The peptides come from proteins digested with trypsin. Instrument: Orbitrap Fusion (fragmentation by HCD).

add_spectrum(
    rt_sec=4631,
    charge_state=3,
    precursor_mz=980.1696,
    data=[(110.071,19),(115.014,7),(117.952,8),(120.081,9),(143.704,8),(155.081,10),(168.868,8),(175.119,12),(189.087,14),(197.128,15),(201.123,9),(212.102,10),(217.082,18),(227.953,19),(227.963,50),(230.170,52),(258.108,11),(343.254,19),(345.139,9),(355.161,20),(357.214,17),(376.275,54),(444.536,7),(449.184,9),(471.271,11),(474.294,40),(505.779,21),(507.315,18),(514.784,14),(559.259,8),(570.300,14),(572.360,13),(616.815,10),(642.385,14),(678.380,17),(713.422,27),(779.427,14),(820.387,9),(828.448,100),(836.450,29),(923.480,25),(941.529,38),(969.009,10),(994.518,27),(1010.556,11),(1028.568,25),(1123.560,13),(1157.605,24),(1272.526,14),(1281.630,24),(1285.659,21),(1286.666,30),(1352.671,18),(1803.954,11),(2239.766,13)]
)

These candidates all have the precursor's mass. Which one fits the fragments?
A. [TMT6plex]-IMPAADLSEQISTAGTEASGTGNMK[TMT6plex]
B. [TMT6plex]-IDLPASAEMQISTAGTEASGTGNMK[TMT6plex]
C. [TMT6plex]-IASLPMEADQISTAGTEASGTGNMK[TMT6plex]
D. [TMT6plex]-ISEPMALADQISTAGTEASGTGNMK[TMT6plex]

Option A, [TMT6plex]-IMPAADLSEQISTAGTEASGTGNMK[TMT6plex]. b and y ions with a match: 19 for A, 13 for B, 13 for C and 13 for D.

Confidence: 99%
Matched peaks:
828.448: b6
376.275: y1
230.170: intact tag
474.294: b2
941.529: b7
1286.666: b10 13C
836.450: y6
994.518: y8
713.422: b5
923.480: y7
1028.568: b8
1157.605: b9
1281.630: y11
1285.659: b10
355.161: internal PAAD
343.254: b1
217.082: internal SE
1352.671: y12
507.315: y2
678.380: y4
189.087: internal ST
779.427: y5
642.385: b4
1123.560: y9
1010.556: b8-H2O
258.108: internal EQ
345.139: internal SEQ
201.123: internal LS